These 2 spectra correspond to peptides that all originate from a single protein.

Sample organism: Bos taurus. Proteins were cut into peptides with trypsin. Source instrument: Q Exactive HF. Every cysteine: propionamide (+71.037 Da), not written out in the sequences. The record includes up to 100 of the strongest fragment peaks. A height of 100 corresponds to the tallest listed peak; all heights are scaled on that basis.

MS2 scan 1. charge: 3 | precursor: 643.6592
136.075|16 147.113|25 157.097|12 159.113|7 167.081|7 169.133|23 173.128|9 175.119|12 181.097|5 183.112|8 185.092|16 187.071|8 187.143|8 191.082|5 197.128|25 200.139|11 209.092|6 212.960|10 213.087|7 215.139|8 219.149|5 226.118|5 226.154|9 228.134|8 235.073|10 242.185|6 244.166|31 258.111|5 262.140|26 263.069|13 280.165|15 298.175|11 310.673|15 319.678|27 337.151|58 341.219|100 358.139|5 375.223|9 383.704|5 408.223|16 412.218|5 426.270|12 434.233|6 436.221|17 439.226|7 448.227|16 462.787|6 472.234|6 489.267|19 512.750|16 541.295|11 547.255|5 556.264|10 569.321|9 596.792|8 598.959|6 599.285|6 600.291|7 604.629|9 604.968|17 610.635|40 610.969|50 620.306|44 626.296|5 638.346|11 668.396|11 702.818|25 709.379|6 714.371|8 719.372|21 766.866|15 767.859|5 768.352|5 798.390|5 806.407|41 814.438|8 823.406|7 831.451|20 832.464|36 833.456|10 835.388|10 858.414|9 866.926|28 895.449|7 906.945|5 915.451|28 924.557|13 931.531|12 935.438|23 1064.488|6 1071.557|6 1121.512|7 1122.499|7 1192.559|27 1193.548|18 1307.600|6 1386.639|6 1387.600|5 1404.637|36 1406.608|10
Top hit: VPSIKPN[Deamidated]AGEESVMNLDK
Confidence in the match: 0.90
Peak annotations: {"y1": 147.113, "a2": 169.133, "b2": 197.128, "y2": 262.140, "int(PSI-H2O)": 280.165, "int(PSI)": 298.175, "y3": 375.223, "int(KPN[Deamidated]A)": 412.218, "int(PSIK)": 426.270, "y4": 489.267, "b12-H2O++": 596.792, "y17+++": 610.635, "y17+++ M+1": 610.969, "y5": 620.306, "int(PSIKPN[Deamidated])": 638.346, "y13++": 702.818, "y6": 719.372, "y14++": 766.866, "y7": 806.407, "y15++": 823.406, "y16-NH3++": 858.414, "y16++": 866.926, "y17-NH3++": 906.945, "y17++": 915.451, "y9": 1064.488, "y10": 1121.512, "y11": 1192.559, "y13-NH3": 1387.600, "y13": 1404.637}

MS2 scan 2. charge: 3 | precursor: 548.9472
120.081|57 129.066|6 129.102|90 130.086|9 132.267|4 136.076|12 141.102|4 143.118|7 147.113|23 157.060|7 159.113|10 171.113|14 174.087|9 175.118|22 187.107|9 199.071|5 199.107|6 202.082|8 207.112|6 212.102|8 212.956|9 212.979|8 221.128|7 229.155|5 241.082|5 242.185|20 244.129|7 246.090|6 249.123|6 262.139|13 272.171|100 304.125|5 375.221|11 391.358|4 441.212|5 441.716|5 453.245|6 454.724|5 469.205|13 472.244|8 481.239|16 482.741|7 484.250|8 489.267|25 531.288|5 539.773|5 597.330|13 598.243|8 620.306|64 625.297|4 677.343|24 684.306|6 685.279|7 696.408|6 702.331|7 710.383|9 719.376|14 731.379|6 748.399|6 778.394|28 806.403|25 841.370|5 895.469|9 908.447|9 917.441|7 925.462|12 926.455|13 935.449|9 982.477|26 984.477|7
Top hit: IKPNAGEESVMNLDK
Confidence in the match: 0.99
Peak annotations: {"y1-H2O": 129.102, "y1-NH3": 130.086, "y1": 147.113, "b2": 242.185, "y2-H2O": 244.129, "y2": 262.139, "y3": 375.221, "b9-H2O++": 454.724, "int(PNAGE)": 469.205, "y4-NH3": 472.244, "y4": 489.267, "int(PNAGEE)": 598.243, "y5": 620.306, "y13++": 702.331, "b7": 710.383, "y6": 719.376, "y7": 806.403, "b9-H2O": 908.447, "y8-H2O": 917.441, "b9": 926.455, "y8": 935.449}

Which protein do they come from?
Succinate dehydrogenase [ubiquinone] flavoprotein subunit, mitochondrial (SDHA, P31039).

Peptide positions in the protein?
VPSIKPNAGEESVMNLDK (482-499), IKPNAGEESVMNLDK (485-499).

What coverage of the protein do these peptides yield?
Together they cover 18 out of 665 residues (3%).